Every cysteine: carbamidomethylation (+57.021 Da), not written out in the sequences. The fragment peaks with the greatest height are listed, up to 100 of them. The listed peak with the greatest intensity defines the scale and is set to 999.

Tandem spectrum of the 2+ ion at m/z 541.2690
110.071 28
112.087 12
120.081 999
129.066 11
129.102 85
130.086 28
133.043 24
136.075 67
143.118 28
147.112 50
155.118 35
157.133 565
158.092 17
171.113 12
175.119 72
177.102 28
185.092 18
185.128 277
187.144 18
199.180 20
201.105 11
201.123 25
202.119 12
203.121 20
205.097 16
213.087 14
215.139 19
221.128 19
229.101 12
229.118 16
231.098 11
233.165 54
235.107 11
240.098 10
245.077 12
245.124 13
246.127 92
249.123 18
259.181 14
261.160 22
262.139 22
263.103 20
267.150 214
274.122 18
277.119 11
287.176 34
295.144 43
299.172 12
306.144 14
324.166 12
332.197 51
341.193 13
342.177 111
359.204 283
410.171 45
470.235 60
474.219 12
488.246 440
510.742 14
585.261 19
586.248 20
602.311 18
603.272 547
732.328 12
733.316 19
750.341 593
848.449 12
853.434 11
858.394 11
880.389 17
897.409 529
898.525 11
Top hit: ALFFDEPSR
Posterior probability: 99%
Modified residues: none
Calculated mass: 1080.5240 Da
Mass error: -0.5 ppm
Intensity explained: 84%
Order not shown by the fragments: A1-L2, P7-S8
Peak assignments: Imm-F (120.081), y6 (750.341), a2 (157.133), y5 (603.272), y7 (897.409), y4 (488.246), y3 (359.204), b2 (185.128), internal FF-CO (267.150), y3-NH3 (342.177), y1 (175.119), y4-H2O (470.235), internal LF-CO (233.165), b3 (332.197), internal FFD (410.171), internal FF (295.144), internal LF (261.160), internal FD (263.103), y5-NH3 (586.248), y5-H2O (585.261), y6-NH3 (733.316), internal PS (185.092), y7-NH3 (880.389), y1-NH3 (158.092), y2-NH3 (245.124), y3-H2O (341.193), y6-H2O (732.328), internal DE (245.077), Imm-R-NH3 (112.087), internal FD-CO (235.107)

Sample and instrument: The digesting enzyme was trypsin. Data were collected with HCD fragmentation on Orbitrap Exploris 480.